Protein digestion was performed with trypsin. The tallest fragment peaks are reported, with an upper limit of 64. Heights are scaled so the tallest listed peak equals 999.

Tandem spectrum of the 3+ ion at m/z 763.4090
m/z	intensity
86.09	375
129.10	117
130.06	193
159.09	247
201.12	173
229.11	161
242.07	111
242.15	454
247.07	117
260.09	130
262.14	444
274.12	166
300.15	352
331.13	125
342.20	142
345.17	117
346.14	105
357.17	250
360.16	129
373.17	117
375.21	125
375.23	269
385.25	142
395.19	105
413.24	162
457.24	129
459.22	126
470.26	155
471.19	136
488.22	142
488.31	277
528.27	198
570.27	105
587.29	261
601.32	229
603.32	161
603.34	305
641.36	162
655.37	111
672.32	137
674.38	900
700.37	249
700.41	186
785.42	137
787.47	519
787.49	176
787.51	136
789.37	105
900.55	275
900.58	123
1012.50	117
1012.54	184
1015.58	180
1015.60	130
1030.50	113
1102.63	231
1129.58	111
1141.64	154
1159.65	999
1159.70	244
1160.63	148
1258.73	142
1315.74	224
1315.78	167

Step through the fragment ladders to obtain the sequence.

Taking the precursor at m/z 763.4090 with its charge of 3+, we get a neutral mass of 2287.205 Da.

Here is the y series, read from the C-terminus and starting from water plus a proton (19.018):
y2 262.14: +243.12 = a gap that could be D + K, or R + S
y3 375.23: +113.09 = L/I
y4 488.31: +113.08 = L/I
y5 603.34: +115.03 = D
y6 674.38: +71.04 = A
y7 787.47: +113.09 = L/I
y8 900.55: +113.08 = L/I
y9 1015.58: +115.03 = D
y10 1102.63: +87.05 = S
y11 1159.65: +57.02 = G
y12 1258.73: +99.08 = V
y13 1315.74: +57.01 = G
Beyond the last y ion, up to the whole peptide (MH+): 972.47 = a stretch of undetermined residues

b ladder (N-terminus first), start = proton (1.007):
b2 242.15: +241.14 = a gap that could be L/I + Q
b4 470.26: +228.11 = a gap that could be D + L/I, or E + V, or M + P
b5 601.32: +131.06 = M
b6 700.37: +99.05 = V
b? 1030.50: +330.13 = a stretch of undetermined residues
b? 1129.58: +99.08 = V

The complement of y 1315.74 lies 273.11 from b 700.37: a gap that could be C(+57.02) + L/I, or S + W

Sequence with mass gaps: {241.14}{228.11}MV{273.11}GVGSDLLADLL{243.12}. Read L as L or I.

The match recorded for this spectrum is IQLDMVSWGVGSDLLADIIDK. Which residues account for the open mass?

241.14 = IQ (calculated 241.143)
228.11 = LD (calculated 228.111)
273.11 = SW (calculated 273.111)
243.12 = DK (calculated 243.122)
Whole peptide: calculated 2287.177 Da, measured 2287.205.

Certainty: very strong, 99%
Matched peaks:
1159.65	y11+
674.38	y6+
787.47	y7+
242.15	b2+
262.14	y2+
603.34	y5+
488.31	y4+
900.55	y8+
375.23	y3+
700.37	b6+
1102.63	y10+
601.32	b5+
1315.74	y13+
1015.58	y9+
413.24	internal DLLA
470.26	b4+
1141.64	y11-H2O+
385.25	y7-H2O++
488.22	internal QLDM
1258.73	y12+
260.09	internal GSD
360.16	internal LDM
457.24	internal DIID
1012.50	b9-H2O+
1030.50	b9+
1129.58	b10+